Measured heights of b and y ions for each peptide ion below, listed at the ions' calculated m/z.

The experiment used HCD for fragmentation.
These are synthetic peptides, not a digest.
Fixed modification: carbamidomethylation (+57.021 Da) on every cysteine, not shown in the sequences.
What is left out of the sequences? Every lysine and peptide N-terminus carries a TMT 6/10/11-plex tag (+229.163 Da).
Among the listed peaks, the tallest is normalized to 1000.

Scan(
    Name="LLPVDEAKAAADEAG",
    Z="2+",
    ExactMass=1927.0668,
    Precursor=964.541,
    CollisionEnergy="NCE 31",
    peakList=[(343.254, 710, "b1"), (456.338, 1000, "b2"), (553.391, 20, "b3"), (652.460, 40, "b4"), (662.916, 100, "b8++"), (698.434, 110, "b9++"), (733.953, 140, "b10++"), (736.875, 20, "y13++"), (767.486, 170, "b5"), (769.471, 120, "b11++"), (793.417, 10, "y14++"), (826.985, 400, "b12++"), (891.506, 200, "b13++"), (896.529, 30, "b6"), (927.025, 130, "b14++"), (961.515, 30, "y8"), (967.566, 20, "b7"), (1032.552, 40, "y9"), (1161.595, 80, "y10"), (1276.622, 20, "y11"), (1472.743, 140, "y13"), (1585.827, 20, "y14")]
)

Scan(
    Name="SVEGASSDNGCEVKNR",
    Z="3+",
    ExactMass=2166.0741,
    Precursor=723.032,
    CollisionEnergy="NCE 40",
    peakList=[(175.119, 726, "y1"), (289.162, 82, "y2"), (317.202, 479, "b1"), (373.248, 205, "y4++"), (416.271, 315, "b2"), (517.784, 82, "y6++"), (545.313, 438, "b3"), (546.295, 301, "y7++"), (602.335, 548, "b4"), (603.317, 1000, "y8++"), (646.420, 137, "y3"), (673.372, 630, "b5"), (747.862, 110, "y11++"), (760.404, 425, "b6"), (811.891, 219, "y13++"), (847.436, 192, "b7"), (876.413, 137, "y14++"), (925.947, 110, "y15++"), (962.463, 534, "b8"), (996.988, 301, "b15++"), (1091.583, 137, "y7"), (1133.527, 123, "b10"), (1205.626, 192, "y8"), (1320.653, 178, "y9")]
)

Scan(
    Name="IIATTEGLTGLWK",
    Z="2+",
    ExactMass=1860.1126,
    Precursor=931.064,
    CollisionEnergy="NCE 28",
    peakList=[(343.254, 1000, "b1"), (376.276, 640, "y1"), (456.338, 760, "b2"), (527.375, 550, "b3"), (562.355, 530, "y2"), (628.423, 360, "b4"), (675.439, 90, "y3"), (729.471, 210, "b5"), (732.461, 360, "y4"), (759.940, 20, "y12++"), (833.508, 380, "y5"), (858.513, 440, "b6"), (915.535, 170, "b7"), (946.592, 100, "y6"), (1003.614, 440, "y7"), (1028.619, 270, "b8"), (1129.667, 180, "b9"), (1132.656, 160, "y8"), (1186.688, 60, "b10"), (1233.704, 210, "y9"), (1299.772, 180, "b11"), (1334.752, 200, "y10"), (1405.789, 250, "y11"), (1485.851, 60, "b12"), (1518.873, 250, "y12")]
)

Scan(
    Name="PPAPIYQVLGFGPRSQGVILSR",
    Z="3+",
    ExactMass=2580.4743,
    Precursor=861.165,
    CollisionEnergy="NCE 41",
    peakList=[(175.119, 1000, "y1"), (262.151, 250, "y2"), (327.223, 140, "b1"), (375.235, 150, "y3"), (488.319, 130, "y4"), (495.313, 1000, "b3"), (556.830, 60, "y10++"), (587.388, 50, "y5"), (592.366, 50, "b4"), (644.409, 160, "y6"), (687.386, 170, "y13++"), (705.450, 890, "b5"), (743.928, 90, "y14++"), (772.468, 120, "y7"), (793.462, 70, "y15++"), (857.492, 70, "y16++"), (859.500, 290, "y8"), (861.998, 70, "b14++"), (868.513, 360, "b6"), (939.023, 80, "y17++"), (995.565, 60, "y18++"), (996.572, 430, "b7"), (998.054, 120, "b17++"), (1044.092, 470, "y19++"), (1047.589, 140, "b18++"), (1079.610, 130, "y20++"), (1095.640, 220, "b8"), (1104.130, 60, "b19++"), (1112.653, 60, "y10"), (1128.137, 560, "y21++"), (1204.189, 150, "b21++"), (1469.835, 240, "b12")]
)

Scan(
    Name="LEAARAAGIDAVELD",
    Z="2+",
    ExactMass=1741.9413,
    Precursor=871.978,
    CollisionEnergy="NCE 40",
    peakList=[(134.045, 40, "y1"), (247.129, 50, "y2"), (343.254, 60, "b1"), (472.297, 90, "b2"), (485.288, 50, "b8++"), (541.830, 20, "b9++"), (543.334, 50, "b3"), (599.343, 1000, "b10++"), (614.371, 50, "b4"), (634.862, 260, "b11++"), (684.396, 120, "b12++"), (748.917, 140, "b13++"), (770.472, 10, "b5"), (805.459, 10, "b14++"), (969.568, 30, "b8"), (1197.679, 120, "b10"), (1268.716, 40, "b11"), (1271.659, 10, "y13"), (1367.784, 10, "b12"), (1496.827, 10, "b13")]
)

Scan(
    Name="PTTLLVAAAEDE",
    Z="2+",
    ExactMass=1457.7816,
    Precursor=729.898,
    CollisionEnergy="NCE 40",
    peakList=[(148.060, 140, "y1"), (263.087, 160, "y2"), (428.271, 80, "b2"), (463.167, 10, "y4"), (529.318, 190, "b3"), (642.402, 610, "b4"), (755.486, 1000, "b5"), (854.555, 320, "b6"), (925.592, 150, "b7"), (996.629, 40, "b8")]
)